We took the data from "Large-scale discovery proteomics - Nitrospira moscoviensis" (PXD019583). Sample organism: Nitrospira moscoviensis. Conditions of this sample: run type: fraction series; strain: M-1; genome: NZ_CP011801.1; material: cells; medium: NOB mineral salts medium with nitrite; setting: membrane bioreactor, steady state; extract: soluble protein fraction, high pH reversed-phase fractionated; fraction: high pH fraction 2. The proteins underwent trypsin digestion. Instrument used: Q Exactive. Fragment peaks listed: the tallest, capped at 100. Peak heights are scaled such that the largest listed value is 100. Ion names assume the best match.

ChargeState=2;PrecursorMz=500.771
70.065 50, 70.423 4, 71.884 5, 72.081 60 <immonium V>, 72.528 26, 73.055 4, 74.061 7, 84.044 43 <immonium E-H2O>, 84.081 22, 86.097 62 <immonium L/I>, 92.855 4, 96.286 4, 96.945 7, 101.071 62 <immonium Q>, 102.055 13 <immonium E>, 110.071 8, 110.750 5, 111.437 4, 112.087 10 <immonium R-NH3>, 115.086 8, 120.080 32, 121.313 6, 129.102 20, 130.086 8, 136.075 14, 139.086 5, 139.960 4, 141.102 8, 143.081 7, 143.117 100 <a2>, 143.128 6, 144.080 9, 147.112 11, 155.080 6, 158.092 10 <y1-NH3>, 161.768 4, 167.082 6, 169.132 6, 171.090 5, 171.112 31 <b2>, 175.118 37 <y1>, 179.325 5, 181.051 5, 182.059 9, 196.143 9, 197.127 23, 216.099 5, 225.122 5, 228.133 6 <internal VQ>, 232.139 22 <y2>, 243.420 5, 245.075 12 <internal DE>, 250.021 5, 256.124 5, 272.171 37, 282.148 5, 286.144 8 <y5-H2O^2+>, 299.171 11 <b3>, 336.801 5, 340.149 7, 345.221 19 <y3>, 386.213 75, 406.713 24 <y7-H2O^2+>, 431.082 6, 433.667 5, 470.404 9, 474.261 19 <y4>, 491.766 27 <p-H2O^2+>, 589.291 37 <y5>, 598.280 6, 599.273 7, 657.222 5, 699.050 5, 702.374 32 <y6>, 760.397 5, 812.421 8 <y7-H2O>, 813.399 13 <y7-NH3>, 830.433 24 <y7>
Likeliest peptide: AVQIDEIGR
Probability correct: 0.99
Molecular formula: C42H73N13O15; Backbone bonds with an ion: 7 of 8; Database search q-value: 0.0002; Source protein: Uncharacterized protein (NITMOv2_1167, A0A0K2G9H0); Protein's organism: Nitrospira moscoviensis; Order taken from the database: A1-V2